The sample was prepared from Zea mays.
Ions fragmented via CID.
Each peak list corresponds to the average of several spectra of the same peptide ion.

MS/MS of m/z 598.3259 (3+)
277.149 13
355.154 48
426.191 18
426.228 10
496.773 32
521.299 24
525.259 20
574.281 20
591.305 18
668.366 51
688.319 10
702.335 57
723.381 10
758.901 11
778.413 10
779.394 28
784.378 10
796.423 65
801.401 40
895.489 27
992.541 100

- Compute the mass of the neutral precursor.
  1791.956 Da = 3 × (m/z − 1.00728).

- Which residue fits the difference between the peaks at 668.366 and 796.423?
  The residue matching the gap of 128.057 is glutamine (Q), residue mass 128.059.

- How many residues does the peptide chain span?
  Length: 16 residues.

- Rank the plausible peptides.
  YIAPEQVPVQFGGLFK (prob. 0.99)

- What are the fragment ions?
  * 277.15 = b2
* 355.15 = internal PEQ
* 426.19 = internal APEQ
* 496.77 = y9(2+)
* 521.30 = y5
* 574.28 = b5
* 668.37 = y6
* 702.34 = b6
* 723.38 = y13(2+)
* 758.90 = y14(2+)
* 779.39 = y7-17
* 784.38 = b7-17
* 796.42 = y7
* 801.40 = b7
* 895.49 = y8
* 992.54 = y9

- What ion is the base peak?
  m/z 992.541 is due to y9, that is, the last 9 residues (PVQFGGLFK), charge 1+.

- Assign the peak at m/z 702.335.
  Ion b6 is the peak at m/z 702.335: the first 6 residues (YIAPEQ), charge 1+.

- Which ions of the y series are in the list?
  y5, y6, y7, y8, y9, y13 and y14.